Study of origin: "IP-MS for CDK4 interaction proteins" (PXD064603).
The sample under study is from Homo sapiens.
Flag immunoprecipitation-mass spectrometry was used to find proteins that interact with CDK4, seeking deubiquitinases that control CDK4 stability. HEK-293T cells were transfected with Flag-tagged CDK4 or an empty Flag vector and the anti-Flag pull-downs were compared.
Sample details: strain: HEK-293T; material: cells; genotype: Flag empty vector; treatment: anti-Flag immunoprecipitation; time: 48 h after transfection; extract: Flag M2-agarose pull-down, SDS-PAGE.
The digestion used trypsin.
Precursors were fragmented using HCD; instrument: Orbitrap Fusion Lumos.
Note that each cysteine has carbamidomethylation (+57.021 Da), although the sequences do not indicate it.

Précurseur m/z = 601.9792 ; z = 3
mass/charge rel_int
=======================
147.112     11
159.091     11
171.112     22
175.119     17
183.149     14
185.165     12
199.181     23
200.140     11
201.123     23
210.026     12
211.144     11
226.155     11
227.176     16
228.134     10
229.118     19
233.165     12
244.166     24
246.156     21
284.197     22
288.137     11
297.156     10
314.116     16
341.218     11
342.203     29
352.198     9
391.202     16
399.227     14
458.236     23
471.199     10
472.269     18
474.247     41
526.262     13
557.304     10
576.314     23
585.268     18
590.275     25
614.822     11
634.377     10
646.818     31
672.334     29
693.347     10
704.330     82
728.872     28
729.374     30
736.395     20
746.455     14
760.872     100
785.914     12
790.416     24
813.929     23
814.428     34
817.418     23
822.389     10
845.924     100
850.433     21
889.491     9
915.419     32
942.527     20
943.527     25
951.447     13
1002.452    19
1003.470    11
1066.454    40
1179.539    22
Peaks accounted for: 147.112 is y1+ +K, 244.166 is y2+ +P, 391.202 is y3+ +M(ox), 693.347 is y5+ +CK(me), 822.389 is y6+ +E, 1066.454 is y8+ +DE, 1179.539 is y9+ +L, 590.275 is y9++, 646.818 is y10++ +L, 704.330 is y11++ +D, 760.872 is y12++ +L, 817.418 is y13++ +I, 845.924 is y14++ +G, 171.112 is b2+ +LG, 284.197 is b3+ +I, 226.155 is y2-H2O+, 1002.452 is y8-CH4SO+, 672.334 is y11-CH4SO++, 728.872 is y12-CH4SO++, 813.929 is y14-CH4SO++, 342.203 is internal-ILD, 399.227 is internal-GILD, 729.374 is y12-CH4SO++ M+1, 814.428 is y14-CH4SO++ M+1
Proposed peptide: LGILDLLDEECK(me)M(ox)PK (80%); else LGILDLLDEE(me)CKM(ox)PK (5%)
Positional isomers that this scan does not fully resolve.
Source protein: Unconventional myosin-Va (MYO5A, Q9Y4I1)